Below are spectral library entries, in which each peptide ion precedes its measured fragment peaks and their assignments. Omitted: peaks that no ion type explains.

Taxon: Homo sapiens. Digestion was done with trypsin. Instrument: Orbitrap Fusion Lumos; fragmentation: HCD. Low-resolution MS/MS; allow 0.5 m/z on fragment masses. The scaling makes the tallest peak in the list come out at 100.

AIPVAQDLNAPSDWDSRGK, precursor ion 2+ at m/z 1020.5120
```
129.19|11 "y(1)-H2O"
185.21|8 "b(2)"
186.14|9 "y(2)-H2O"
204.19|25 "y(2)"
447.29|13 "y(4)"
695.37|12 "b(7)"
748.37|13 "y(6)"
794.89|10 "y(14)(2+)"
879.87|8 "y(16)(2+)"
928.67|100 "y(17)(2+)"
993.60|12 "b(10)"
994.43|9 "b(10)+i"
1047.49|30 "y(9)"
1048.56|18 "y(9)+i"
1118.59|18 "y(10)"
1119.47|15 "y(10)+i"
1232.64|15 "y(11)"
1233.67|12 "y(11)+i"
1345.68|14 "y(12)"
1346.82|9 "y(12)+i"
```
P(correct): 99%

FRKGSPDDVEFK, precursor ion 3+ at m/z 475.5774
```
120.16|52 "F immonium"
129.15|100 "y(1)-H2O"
147.15|60 "y(1)"
276.18|22 "a(2) or y(2)-H2O"
294.19|96 "y(2)"
337.39|25 "b(6)(2+)"
394.90|35 "b(7)(2+)"
405.19|30 "y(3)-H2O"
423.18|23 "y(3)"
425.36|65 "y(7)(2+)"
452.36|78 "b(8)(2+)"
468.97|17 "y(8)(2+)"
469.80|71 "parent-H2O(3+)"
501.93|46 "b(9)(2+)"
504.29|27 "y(4)-H2O"
522.28|29 "y(4)"
548.34|30 "a(5)"
557.41|30 "b(10)-H2O(2+)"
566.41|44 "b(10)(2+)"
576.38|51 "b(5)"
577.31|18 "b(5)+i"
637.29|42 "y(5)"
752.37|51 "y(6)"
753.38|25 "y(6)+i"
788.36|17 "b(7)"
849.36|18 "y(7)"
903.45|23 "b(8)"
904.52|16 "b(8)+i"
1131.58|16 "b(10)"
```
P(correct): 99%